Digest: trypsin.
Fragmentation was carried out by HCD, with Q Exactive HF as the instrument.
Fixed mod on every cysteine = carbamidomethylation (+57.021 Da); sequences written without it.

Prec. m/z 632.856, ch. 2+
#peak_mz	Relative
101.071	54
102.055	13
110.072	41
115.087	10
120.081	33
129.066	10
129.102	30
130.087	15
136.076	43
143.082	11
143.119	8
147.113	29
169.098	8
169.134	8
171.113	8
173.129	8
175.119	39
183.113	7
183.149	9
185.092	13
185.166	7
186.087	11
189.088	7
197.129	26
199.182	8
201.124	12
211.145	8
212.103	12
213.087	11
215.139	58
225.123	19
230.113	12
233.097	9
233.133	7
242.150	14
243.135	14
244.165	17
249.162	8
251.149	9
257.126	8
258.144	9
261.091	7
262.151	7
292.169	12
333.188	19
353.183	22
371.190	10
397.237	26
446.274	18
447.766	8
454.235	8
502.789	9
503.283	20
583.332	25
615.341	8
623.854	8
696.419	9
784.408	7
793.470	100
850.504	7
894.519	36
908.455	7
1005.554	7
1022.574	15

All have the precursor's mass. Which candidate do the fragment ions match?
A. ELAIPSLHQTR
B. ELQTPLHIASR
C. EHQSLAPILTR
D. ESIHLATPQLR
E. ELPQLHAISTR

Which one? B, ELQTPLHIASR. How many b and y ions does each candidate match? 3 for A, 14 for B, 1 for C, 1 for D and 3 for E.

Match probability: 99%
Fragment assignments:
  101.07 Q immonium
  102.06 a1+
  110.07 H immonium
  175.12 y1+
  183.15 PL-CO internal
  211.15 PL internal
  212.10 QT-H2O internal
  215.14 a2+
  225.12 b2-H2O+
  230.11 QT internal
  242.15 LQ internal
  243.14 b2+
  251.15 LH internal
  262.15 y2+
  292.17 y5++
  333.19 y3+
  353.18 b3-H2O+
  371.19 b3+
  397.24 y7++
  446.27 y4+
  447.77 y8++
  454.24 b4-H2O+
  502.79 y9-H2O++
  503.28 y9-NH3++
  583.33 y5+
  623.85 precursor-H2O++
  696.42 y6+
  793.47 y7+
  894.52 y8+
  1005.55 y9-NH3+
  1022.57 y9+